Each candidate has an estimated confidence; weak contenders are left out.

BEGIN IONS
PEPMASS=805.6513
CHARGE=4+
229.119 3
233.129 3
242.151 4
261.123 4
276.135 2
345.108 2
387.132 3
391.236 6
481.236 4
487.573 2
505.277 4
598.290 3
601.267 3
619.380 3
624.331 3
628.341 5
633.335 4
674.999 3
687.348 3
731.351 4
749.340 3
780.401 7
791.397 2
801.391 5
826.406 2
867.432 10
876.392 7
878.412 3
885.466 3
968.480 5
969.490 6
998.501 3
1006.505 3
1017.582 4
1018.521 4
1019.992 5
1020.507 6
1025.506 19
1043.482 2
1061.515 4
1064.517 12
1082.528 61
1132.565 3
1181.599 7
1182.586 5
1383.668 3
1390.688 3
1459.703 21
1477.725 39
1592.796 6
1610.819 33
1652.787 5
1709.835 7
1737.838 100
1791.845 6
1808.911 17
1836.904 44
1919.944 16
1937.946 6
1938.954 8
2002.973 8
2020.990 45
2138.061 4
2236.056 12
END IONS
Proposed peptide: ERNTFRPSFPASSPYVTTVGGTSFQNPFK
Match confidence: firm, 99%
Mods: none; Chemical formula: C146H215N39O44; Error: -0.8 ppm; Explained intensity: 74%; Source protein: Tripeptidyl-peptidase 1 (tpp1, F8W2M8); Protein positions: 365-393; Protein's organism: Danio rerio; Precursor neutral mass: 3218.576 Da; Order taken from the database: E1-S12, P14-Y15, P27-K29
Peak labels:
* 391.236 = y3
* 505.277 = y4
* 633.335 = y5
* 780.401 = y6
* 867.432 = y7
* 968.480 = y8
* 1025.506 = y9
* 1082.528 = y10
* 1181.599 = y11
* 1383.668 = y13
* 1390.688 = b12
* 1477.725 = b13
* 1737.838 = b15
* 1836.904 = b16
* 1937.946 = b17
* 969.490 = b17++
* 1019.992 = b18++
* 2138.061 = b19
* 1064.517 = y10-H2O
* 1459.703 = b13-H2O
* 1919.944 = b17-H2O
* 2020.990 = b18-H2O
* 1709.835 = a15
* 1808.911 = a16
* 801.391 = prec-NH3++++
* 233.129 = internal PY-CO
* 261.123 = internal PY
* 276.135 = internal FQ
* 1938.954 = b17 iso1

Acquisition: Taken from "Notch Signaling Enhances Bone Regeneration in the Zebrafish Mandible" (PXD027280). Taxon: Danio rerio. Experimental condition: material: regenerating mandible tissue. The protease used was trypsin. Acquisition instrument: Q Exactive HF. Where isotope peaks gave a fragment's charge, it was converted to its singly charged m/z.